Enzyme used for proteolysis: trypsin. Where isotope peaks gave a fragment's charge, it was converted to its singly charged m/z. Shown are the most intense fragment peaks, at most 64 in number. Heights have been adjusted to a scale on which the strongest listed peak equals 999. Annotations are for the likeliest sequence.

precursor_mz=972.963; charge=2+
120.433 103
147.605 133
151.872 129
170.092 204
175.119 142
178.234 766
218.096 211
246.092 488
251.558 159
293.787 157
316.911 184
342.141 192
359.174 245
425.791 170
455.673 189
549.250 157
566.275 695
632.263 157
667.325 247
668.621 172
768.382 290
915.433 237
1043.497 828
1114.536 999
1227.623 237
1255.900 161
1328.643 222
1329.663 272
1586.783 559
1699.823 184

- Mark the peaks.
  1114.54 = y9; 1043.50 = y8; 566.28 = y4; 1586.78 = y13; 246.09 = b2; 768.38 = y6; 667.33 = y5; 359.17 = b3; 915.43 = y7; 1227.62 = y10; 1328.64 = y11; 218.10 = a2; 1699.82 = y14; 549.25 = y4-17; 175.12 = y1

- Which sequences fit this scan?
  NMLEETLAQFTTPMYR - 99%

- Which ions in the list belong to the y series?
  y1, y4, y5, y6, y7, y8, y9, y10, y11, y13 and y14.